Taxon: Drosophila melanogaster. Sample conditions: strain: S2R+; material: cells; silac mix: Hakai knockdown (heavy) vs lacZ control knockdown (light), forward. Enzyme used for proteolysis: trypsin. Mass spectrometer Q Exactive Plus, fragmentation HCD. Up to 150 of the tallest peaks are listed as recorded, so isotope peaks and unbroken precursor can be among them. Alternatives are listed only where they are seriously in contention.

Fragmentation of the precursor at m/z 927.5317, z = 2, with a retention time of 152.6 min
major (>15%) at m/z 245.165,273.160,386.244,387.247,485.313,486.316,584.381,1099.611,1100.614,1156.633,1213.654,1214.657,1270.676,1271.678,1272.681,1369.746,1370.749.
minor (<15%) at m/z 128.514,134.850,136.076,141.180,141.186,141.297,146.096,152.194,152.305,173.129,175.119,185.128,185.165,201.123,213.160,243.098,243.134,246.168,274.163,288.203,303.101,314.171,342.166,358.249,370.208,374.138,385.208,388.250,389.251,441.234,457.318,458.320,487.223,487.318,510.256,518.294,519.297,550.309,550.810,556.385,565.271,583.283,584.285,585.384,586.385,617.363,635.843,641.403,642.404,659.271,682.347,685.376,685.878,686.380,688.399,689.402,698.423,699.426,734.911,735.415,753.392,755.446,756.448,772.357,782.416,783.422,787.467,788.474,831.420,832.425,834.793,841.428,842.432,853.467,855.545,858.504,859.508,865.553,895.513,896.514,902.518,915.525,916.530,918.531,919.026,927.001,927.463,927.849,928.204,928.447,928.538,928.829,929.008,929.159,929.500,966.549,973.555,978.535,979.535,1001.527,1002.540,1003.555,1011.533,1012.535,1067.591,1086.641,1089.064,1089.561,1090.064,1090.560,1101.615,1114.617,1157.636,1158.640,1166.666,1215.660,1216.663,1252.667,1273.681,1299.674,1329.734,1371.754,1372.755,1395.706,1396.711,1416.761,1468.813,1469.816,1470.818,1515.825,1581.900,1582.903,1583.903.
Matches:
  [Delta:H(2)C(2)]-VFIVVGGGPSGAVAVETIR (85%)
  something unlisted (15%)
Modified residues: an acetaldehyde adduct on the N-terminus | Calculated monoisotopic mass: 1853.0411 Da | Backbone bonds with an ion: 16 of 18 | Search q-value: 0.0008 | Neutral mass: 1853.049 Da
Peak annotations: y1 (175.12), internal IV-CO (185.17), internal IV (213.16), a2 (245.17), a2 13C (246.17), b2 (273.16), b2 13C (274.16), y2 (288.20), a3 (358.25), b3 (386.24), b3 13C (387.25), b3 13C2 (388.25), y3 (389.25), a4 (457.32), a4 13C (458.32), b4 (485.31), b4 13C (486.32), b4 13C2 (487.32), y4 (518.29), y4 13C (519.30), y11²⁺ (550.31), y11²⁺ 13C (550.81), a5 (556.39), b5 (584.38), b5 13C (585.38), b5 13C2 (586.39), y5 (617.36), y14²⁺ (635.84), b6 (641.40), b6 13C (642.40), y15²⁺ (685.38), y15²⁺ 13C (685.88), y15²⁺ 13C2 (686.38), y6 (688.40), y6 13C (689.40), b7 (698.42), b7 13C (699.43), y16²⁺ (734.91), y16²⁺ 13C (735.42), b8 (755.45), b8 13C (756.45), y7 (787.47), y7 13C (788.47), y8 (858.50), y8 13C (859.51), y9 (915.53), y9 13C (916.53), parent-H2O²⁺ (918.53), parent-H2O²⁺ 13C (919.03), b11-H2O (978.54), b11-H2O 13C (979.54), b12 (1067.59), y11 (1099.61), y11 13C (1100.61), y11 13C2 (1101.62), y12 (1156.63), y12 13C (1157.64), y12 13C2 (1158.64), b13 (1166.67), y13 (1213.65), y13 13C (1214.66), y13 13C2 (1215.66), y13 13C3 (1216.66), y14-H2O (1252.67), y14 (1270.68), y14 13C (1271.68), y14 13C2 (1272.68), y14 13C3 (1273.68), y15 (1369.75), y15 13C (1370.75), y15 13C2 (1371.75), y15 13C3 (1372.76), y16 (1468.81), y16 13C (1469.82), y16 13C2 (1470.82), y17 (1581.90), y17 13C (1582.90), y17 13C2 (1583.90)